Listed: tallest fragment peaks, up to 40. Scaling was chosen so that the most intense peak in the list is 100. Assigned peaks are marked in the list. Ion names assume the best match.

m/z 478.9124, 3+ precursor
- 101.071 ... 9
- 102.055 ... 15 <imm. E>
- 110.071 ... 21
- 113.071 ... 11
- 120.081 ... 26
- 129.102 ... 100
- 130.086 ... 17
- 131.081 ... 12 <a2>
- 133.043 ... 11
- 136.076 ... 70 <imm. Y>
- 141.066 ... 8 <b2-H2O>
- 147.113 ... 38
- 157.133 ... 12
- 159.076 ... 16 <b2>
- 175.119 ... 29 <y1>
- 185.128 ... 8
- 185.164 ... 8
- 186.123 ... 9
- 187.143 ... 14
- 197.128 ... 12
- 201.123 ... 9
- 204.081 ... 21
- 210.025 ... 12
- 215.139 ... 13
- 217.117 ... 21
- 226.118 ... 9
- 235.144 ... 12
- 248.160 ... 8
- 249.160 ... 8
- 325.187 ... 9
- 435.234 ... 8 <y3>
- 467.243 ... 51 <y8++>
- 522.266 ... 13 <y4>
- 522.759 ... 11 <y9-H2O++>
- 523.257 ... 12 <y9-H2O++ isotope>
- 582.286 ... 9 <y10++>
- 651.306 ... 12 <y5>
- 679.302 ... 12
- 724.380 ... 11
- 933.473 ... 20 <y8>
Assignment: GTLTEPGKESPYR
Match probability: 99%
Mods: none; Error: +0.2 ppm; Intensity explained: 39%; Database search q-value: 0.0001; Observed mass: 1433.715 Da

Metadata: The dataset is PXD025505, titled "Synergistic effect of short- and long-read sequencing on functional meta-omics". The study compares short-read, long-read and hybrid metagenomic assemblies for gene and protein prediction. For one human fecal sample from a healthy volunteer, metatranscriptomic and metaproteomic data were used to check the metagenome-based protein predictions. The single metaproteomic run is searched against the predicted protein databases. Experimental condition: organism: human gut metagenome; material: feces; clinical group: healthy; extract: protein fraction from sequential DNA/RNA/protein extraction, in-gel tryptic digest. Proteins were cut into peptides with trypsin. Instrument of acquisition: Q Exactive HF.